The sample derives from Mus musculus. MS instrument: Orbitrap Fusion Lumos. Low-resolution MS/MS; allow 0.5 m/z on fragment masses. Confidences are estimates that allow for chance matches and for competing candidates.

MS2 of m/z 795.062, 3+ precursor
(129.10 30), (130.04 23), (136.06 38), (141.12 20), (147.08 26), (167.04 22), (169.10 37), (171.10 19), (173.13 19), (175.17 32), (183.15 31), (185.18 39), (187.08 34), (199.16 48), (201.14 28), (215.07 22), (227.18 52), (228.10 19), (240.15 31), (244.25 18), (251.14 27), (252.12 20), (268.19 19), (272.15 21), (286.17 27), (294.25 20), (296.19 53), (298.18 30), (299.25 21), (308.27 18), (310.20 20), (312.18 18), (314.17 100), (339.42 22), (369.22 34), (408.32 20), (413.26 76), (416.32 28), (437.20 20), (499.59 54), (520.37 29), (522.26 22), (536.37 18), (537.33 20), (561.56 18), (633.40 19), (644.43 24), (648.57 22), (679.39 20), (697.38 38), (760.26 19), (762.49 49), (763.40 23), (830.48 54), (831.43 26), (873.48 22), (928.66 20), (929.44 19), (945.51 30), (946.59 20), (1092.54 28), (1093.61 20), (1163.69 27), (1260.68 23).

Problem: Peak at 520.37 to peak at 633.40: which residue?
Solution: For a gap of 113.03, the match is leucine or isoleucine (L/I), with residue mass 113.08.

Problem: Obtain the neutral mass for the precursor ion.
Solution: Multiplying (m/z − 1.00728) by 3 gives a neutral mass of 2382.164 Da.

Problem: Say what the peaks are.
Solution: y1 +R at 175.17, y3 +LQ at 416.32, y5 +LD at 644.43, y7 +GE at 830.48, y8 +D at 945.51, y9 +F at 1092.54, y10 +A at 1163.69, y11 +P at 1260.68, y12^2+ +P at 679.39, b2 +IL at 227.18, b5 +VGH at 520.37, b6 +L at 633.40, y2-NH3 at 286.17, b3-H2O at 308.27, b9-H3PO4 at 928.66, a2 at 199.16, a3 at 298.18, y7 isotope at 831.43, y8 isotope at 946.59, y9 isotope at 1093.61

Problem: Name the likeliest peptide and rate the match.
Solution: ILVGHLEPS[Phospho]PPAFDGELDLQR
ID confidence: 0.99